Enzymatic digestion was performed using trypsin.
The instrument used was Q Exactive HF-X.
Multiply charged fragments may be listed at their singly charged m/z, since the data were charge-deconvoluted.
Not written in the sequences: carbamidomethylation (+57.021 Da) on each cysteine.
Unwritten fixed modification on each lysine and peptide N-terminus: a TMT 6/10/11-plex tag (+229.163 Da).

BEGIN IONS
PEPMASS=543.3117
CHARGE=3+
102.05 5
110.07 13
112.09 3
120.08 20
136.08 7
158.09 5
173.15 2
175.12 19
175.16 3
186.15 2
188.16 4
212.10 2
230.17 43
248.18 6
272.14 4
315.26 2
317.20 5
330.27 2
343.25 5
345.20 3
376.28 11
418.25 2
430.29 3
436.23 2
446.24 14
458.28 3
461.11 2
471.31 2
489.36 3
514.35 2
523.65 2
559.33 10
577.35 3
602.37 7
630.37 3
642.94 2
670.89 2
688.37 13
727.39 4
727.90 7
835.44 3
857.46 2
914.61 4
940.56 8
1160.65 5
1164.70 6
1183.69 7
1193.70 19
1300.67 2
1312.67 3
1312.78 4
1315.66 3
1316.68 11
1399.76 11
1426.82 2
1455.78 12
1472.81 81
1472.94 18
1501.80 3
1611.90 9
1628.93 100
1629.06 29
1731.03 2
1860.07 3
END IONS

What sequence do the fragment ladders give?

The precursor, m/z 543.3117 with charge state 3+, has neutral mass 1626.913 Da.

y series, C-terminal end first, starting from the mass of water plus a proton (19.018):
y1 175.12: +156.10 = R
y3 436.23: +261.11 = a gap, perhaps F + N
y5 940.56: +504.33 = a gap, perhaps F + K(+229.16)
Last y -> MH+ (whole peptide): 687.36 = unidentified residues

b series read N-terminus first; origin at a proton (1.007):
b1 317.20: +316.19 = S with the terminal +229.16
b2 446.24: +129.04 = E
b3 559.33: +113.09 = L/I
b4 688.37: +129.04 = E
b5 835.44: +147.07 = F

Between the cleavages of b 835.44 and y 436.23, by the precursor mass: 357.26 = K(+229.16)

Together the steps give SELEFK[gap 261.11]R, with each open stretch written as its mass. I and L are not distinguished.

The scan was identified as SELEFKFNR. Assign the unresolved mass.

261.11 = FN (calculated 261.111)
Total: 1626.914 Da calculated, 1626.913 Da from the precursor.

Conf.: 0.99
What each peak is: imm(E) 102.05; imm(R-NH3) 112.09; imm(F) 120.08; y1-NH3 158.09; y1 175.12; intact tag 230.17; y2-NH3 272.14; b1 317.20; a2 418.25; y3 436.23; b2 446.24; b3 559.33; b4 688.37; b5 835.44; y5 940.56